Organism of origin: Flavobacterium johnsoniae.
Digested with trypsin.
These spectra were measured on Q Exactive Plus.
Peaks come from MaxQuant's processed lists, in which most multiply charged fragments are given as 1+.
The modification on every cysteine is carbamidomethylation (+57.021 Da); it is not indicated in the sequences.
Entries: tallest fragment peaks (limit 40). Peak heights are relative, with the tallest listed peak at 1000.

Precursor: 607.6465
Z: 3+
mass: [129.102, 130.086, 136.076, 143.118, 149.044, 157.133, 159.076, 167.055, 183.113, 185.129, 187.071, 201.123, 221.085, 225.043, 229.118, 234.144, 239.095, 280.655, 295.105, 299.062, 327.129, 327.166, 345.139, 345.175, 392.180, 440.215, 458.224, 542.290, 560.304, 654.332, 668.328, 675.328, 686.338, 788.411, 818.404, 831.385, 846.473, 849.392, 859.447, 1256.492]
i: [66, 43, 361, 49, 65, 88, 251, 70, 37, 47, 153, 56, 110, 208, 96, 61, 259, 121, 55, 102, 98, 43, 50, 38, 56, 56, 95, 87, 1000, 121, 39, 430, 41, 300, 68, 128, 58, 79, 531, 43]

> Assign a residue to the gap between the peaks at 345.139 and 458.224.
Measured gap 113.085 versus residue mass 113.084: a match to leucine or isoleucine (L/I).

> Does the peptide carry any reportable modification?
No modifications to list.

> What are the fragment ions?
{"y1-H2O": 129.102, "y1-NH3": 130.086, "imm Y": 136.076, "int. LA-CO": 157.133, "a2": 159.076, "int. LA": 185.129, "b2": 187.071, "int. ID-CO": 201.123, "int. ID": 229.118, "y2": 234.144, "y5++": 280.655, "b4-H2O": 327.129, "int. PTQ": 327.166, "b4": 345.139, "y3-NH3": 345.175, "int. IDY": 392.180, "b5-H2O": 440.215, "b5": 458.224, "y5-H2O": 542.290, "y5": 560.304, "b7-H2O": 668.328, "y6": 675.328, "b7": 686.338, "y7": 788.411, "b8-H2O": 831.385, "b8": 849.392, "y8": 859.447}

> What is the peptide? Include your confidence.
DATGIIDYLAIDPTQSK, probability 0.99

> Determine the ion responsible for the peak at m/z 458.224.
It is b5 at m/z 458.224: the first 5 residues (DATGI), charge 1+.